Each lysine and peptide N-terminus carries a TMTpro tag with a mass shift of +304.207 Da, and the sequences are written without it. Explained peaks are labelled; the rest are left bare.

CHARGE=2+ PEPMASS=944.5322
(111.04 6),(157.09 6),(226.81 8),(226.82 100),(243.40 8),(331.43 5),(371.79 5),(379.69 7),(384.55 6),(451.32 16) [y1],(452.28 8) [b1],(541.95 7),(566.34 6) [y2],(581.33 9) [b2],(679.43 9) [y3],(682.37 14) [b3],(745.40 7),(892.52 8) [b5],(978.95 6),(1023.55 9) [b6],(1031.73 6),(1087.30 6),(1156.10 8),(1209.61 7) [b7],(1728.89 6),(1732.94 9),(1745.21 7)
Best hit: FETPLMWIDK
Est. probability: 99%
Competing matches: none close
PTMs: only the fixed ones | Calculated mass: 1887.0461 Da | Mass error: +2.0 ppm | Share of listed intensity explained: 29% | Bond coverage: 8 of 9 | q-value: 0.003 | Measured neutral mass: 1887.050 Da

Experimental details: For digestion, trypsin was used. MS/MS acquired on Orbitrap Fusion Lumos.